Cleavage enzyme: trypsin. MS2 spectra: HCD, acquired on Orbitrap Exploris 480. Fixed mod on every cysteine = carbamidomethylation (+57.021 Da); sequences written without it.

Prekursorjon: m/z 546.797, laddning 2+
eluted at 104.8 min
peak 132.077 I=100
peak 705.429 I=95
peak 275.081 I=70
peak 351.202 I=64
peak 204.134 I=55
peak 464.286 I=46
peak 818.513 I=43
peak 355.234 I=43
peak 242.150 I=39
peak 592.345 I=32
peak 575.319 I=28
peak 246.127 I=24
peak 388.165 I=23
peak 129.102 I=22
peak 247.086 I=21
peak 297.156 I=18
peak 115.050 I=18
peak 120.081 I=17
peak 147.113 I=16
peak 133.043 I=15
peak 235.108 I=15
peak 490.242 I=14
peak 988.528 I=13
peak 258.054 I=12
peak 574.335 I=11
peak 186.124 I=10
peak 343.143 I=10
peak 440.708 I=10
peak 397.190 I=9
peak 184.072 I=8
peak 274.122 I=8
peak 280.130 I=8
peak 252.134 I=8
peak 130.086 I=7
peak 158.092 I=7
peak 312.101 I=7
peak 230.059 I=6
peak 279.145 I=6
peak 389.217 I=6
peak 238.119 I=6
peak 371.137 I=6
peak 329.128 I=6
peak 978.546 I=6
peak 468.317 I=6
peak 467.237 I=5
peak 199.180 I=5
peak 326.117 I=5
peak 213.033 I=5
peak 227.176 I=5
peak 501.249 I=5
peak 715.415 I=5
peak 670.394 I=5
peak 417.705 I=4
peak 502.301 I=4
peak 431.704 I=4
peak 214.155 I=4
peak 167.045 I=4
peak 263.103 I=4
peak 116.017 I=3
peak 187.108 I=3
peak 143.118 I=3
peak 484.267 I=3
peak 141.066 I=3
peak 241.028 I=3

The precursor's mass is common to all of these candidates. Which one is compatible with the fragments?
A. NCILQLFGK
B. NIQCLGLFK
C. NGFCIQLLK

A
b and y ions matched: 11 for A, 3 for B and 2 for C.

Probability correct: 0.99
Peak identities: immonium F (120.08) | y1-H2O (129.10) | y1-NH3 (130.09) | immonium C(cam) (133.04) | y1 (147.11) | y2-H2O (186.12) | y2-NH3 (187.11) | int. IL-CO (199.18) | y2 (204.13) | int. LQ-CO (214.16) | int. IL (227.18) | int. LQ (242.15) | int. CI-CO (246.13) | a2 (247.09) | b2-NH3 (258.05) | int. CI (274.12) | b2 (275.08) | y3 (351.20) | int. ILQ (355.23) | b3-NH3 (371.14) | b3 (388.17) | int. QLF (389.22) | y4 (464.29) | int. ILQL (468.32) | b4 (501.25) | int. LQLF (502.30) | y5-NH3 (575.32) | y5 (592.35) | y6 (705.43) | y7 (818.51) | y8 (978.55)